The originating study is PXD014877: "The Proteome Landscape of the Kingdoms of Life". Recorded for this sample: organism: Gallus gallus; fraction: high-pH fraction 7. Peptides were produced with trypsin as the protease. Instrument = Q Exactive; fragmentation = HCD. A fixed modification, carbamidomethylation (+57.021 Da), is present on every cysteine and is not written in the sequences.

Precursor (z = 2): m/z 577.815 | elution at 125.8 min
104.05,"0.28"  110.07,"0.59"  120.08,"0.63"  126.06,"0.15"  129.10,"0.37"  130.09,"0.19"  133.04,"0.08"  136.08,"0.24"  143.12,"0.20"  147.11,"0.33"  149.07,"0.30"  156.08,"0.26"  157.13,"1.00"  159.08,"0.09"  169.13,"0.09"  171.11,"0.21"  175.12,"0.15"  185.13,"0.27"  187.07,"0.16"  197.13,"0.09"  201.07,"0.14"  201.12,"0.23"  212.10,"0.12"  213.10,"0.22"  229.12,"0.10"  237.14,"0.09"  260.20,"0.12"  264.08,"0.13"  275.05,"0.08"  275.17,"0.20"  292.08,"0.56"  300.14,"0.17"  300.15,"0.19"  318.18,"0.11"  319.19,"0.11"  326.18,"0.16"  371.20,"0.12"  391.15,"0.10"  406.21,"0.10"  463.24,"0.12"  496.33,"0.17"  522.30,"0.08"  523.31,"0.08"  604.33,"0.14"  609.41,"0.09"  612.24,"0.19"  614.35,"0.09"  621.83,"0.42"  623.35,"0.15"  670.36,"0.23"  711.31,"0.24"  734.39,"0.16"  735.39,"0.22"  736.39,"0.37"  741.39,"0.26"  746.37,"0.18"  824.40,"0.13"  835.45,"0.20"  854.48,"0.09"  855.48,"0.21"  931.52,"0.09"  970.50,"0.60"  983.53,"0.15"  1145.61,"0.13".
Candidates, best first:
- ALDDMIHVLK - very strong
Formula: C51H87N13O15S; Share of listed intensity explained: 33%; Cleavages seen: 6 of 9; Organism: Gallus gallus; Measured neutral mass: 1153.615 Da
Assignments:
mz,ion
157.13,a2
970.50,y8
110.07,imm. H
129.10,y1-H2O
147.11,y1
104.05,imm. M
185.13,b2
855.48,y7
130.09,y1-NH3
300.15,b3
496.33,y4
260.20,y2
609.41,y5